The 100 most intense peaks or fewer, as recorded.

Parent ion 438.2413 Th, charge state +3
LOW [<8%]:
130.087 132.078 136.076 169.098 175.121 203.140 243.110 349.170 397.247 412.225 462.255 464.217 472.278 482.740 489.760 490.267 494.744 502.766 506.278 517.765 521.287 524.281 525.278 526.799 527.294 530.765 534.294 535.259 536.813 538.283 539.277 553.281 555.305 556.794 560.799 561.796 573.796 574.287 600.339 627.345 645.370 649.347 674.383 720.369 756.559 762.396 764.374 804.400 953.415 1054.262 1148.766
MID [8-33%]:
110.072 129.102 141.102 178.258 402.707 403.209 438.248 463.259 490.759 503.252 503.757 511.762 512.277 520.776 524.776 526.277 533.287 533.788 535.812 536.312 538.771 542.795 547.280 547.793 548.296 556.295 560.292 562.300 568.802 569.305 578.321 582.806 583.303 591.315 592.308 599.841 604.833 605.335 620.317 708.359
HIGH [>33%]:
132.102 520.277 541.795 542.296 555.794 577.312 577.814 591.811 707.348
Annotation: 132.102 is y_1 | 203.140 is y_2 | 535.812 is y_9²⁺ | 599.841 is y_10²⁺ | 243.110 is b_2 | 463.259 is b_7²⁺ | 520.277 is b_8²⁺ | 555.794 is b_9²⁺ | 591.315 is b_10²⁺ | 526.799 is y_9-H2O²⁺ | 527.294 is y_9-NH3²⁺ | 511.762 is b_8-NH3²⁺ | 547.280 is b_9-NH3²⁺ | 582.806 is b_10-NH3²⁺ | 556.295 is internal-RREN | 520.776 is b_8²⁺ iso1 | 536.312 is y_9²⁺ iso1 | 536.813 is y_9²⁺ iso2 | 583.303 is b_10-NH3²⁺ iso1 | 591.811 is b_10²⁺ iso1 | 592.308 is b_10²⁺ iso2 | 600.339 is y_10²⁺ iso1
Rank 1: NQQLRRENAAL - very high
PTMs: none; Chemical formula: C53H93N21O18; Theoretical neutral mass: 1311.7007 Da; Precursor mass error: +1.0 ppm; Backbone bonds with an ion: 6 of 10; Species: Homo sapiens; Measured neutral mass: 1311.702 Da; Order not fixed by the main ion series: Q3-E7

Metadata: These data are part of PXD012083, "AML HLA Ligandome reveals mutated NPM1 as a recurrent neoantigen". The sample is from Homo sapiens. Peptides analyzed as is, no protease digest. The spectra were recorded with HCD fragmentation.